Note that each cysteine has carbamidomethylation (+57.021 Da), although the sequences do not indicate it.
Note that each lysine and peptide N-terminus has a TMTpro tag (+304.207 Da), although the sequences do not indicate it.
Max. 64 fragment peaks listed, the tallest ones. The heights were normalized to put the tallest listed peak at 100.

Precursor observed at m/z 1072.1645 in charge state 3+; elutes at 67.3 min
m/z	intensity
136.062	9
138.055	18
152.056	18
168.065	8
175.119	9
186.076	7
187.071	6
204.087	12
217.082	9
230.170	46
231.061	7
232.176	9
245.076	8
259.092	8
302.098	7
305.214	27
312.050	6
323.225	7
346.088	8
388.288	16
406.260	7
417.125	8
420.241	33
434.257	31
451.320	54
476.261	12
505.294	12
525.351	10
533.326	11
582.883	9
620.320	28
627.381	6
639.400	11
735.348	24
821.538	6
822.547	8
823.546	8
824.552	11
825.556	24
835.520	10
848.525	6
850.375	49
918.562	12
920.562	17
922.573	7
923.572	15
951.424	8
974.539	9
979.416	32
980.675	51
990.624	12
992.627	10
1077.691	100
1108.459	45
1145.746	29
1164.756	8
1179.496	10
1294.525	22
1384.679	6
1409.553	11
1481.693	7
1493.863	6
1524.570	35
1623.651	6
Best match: EADDDEEADDDVSEMPS[Phospho]PKK (moderate); alternatively EADDDEEADDDVS[Phospho]EMPSPKK (very weak)
Localization is not certain.
Protein match: DNA (cytosine-5)-methyltransferase 1 (Dnmt1, P13864)
Protein positions: 701-720
Species: Mus musculus
Identified fragments, assuming the first:
136.062	9	n/a
138.055	18	n/a
152.056	18	n/a
168.065	8	n/a
175.119	9	n/a
186.076	7	n/a
187.071	6	internal AD
204.087	12	n/a
217.082	9	internal SE
230.170	46	n/a
231.061	7	internal DD
232.176	9	n/a
245.076	8	internal DE
259.092	8	internal EE
302.098	7	internal ADD
305.214	27	whole tag
312.050	6	n/a
323.225	7	n/a
346.088	8	internal DDD
388.288	16	n/a
406.260	7	a1
417.125	8	internal ADDD
420.241	33	n/a
434.257	31	b1
451.320	54	y1
476.261	12	n/a
505.294	12	b2
525.351	10	y4-H3PO4++
533.326	11	n/a
582.883	9	n/a
620.320	28	b3
627.381	6	n/a
639.400	11	y6-H3PO4++
735.348	24	b4
821.538	6	n/a
822.547	8	n/a
823.546	8	n/a
824.552	11	n/a
825.556	24	n/a
835.520	10	n/a
848.525	6	n/a
850.375	49	b5
918.562	12	n/a
920.562	17	n/a
922.573	7	n/a
923.572	15	n/a
951.424	8	a6
974.539	9	n/a
979.416	32	b6
980.675	51	y3
990.624	12	n/a
992.627	10	n/a
1077.691	100	n/a
1108.459	45	b7
1145.746	29	n/a
1164.756	8	n/a
1179.496	10	b8
1294.525	22	b9
1384.679	6	n/a
1409.553	11	b10
1481.693	7	n/a
1493.863	6	y8-H3PO4
1524.570	35	b11
1623.651	6	b12

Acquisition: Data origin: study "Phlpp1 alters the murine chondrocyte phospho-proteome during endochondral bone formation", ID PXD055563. Sample: Mus musculus. The sample: material: chondrocytes; extract: phosphopeptide enriched (Fe-NTA); fraction: 09. Enzyme: trypsin. Which instrument? Orbitrap Fusion Lumos.